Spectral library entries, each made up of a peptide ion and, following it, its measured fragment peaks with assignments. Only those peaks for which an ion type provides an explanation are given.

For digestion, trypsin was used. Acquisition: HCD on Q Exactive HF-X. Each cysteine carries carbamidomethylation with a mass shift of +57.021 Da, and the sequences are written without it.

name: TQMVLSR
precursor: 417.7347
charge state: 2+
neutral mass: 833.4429
101.073 / 7% = imm(Q); 104.055 / 5% = imm(M); 112.089 / 3% = imm(R-NH3); 158.094 / 7% = y1-NH3; 175.121 / 31% = y1; 202.123 / 5% = a2;
212.106 / 7% = b2-H2O; 213.090 / 4% = b2-NH3; 230.117 / 51% = b2; 245.128 / 6% = y2-NH3; 262.155 / 10% = y2; 357.231 / 2% = y3-H2O;
358.205 / 16% = y6-H2O^2; 361.159 / 5% = b3; 375.240 / 28% = y3; 408.734 / 4% = parent-H2O^2; 474.310 / 33% = y4; 587.340 / 2% = y5-H2O;
605.352 / 100% = y5; 716.384 / 14% = y6-NH3; 733.411 / 4% = y6
Match confidence: 99%